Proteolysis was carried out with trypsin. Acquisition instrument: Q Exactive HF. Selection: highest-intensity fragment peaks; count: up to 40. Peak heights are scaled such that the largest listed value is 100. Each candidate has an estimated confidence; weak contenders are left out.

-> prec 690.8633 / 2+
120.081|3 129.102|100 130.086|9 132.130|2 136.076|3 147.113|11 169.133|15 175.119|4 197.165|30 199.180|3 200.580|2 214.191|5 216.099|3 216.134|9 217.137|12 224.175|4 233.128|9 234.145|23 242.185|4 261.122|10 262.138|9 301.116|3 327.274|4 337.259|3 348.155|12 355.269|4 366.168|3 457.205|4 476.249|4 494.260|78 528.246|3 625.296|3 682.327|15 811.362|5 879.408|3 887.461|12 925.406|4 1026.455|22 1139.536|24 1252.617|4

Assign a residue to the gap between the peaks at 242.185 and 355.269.
The gap amounts to 113.084; the matching residue is leucine or isoleucine (L/I) at residue mass 113.084.

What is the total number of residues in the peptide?
It has 12 residues.

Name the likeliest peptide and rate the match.
KIITNEGMPYSK, high

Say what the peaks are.
147.113 y1 | 234.145 y2 | 494.260 y4 | 625.296 y5 | 682.327 y6 | 811.362 y7 | 925.406 y8 | 1026.455 y9 | 1139.536 y10 | 1252.617 y11 | 242.185 b2 | 355.269 b3 | 887.461 b8 | 129.102 y1-18 | 130.086 y1-17 | 216.134 y2-18 | 476.249 y4-18 | 224.175 b2-18 | 337.259 b3-18 | 214.191 a2 | 327.274 a3 | 216.099 int. TN | 233.128 int. PY-28 | 261.122 int. PY | 301.116 int. NEG | 348.155 int. PYS | 136.076 immonium Y

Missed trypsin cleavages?
1 (after K1).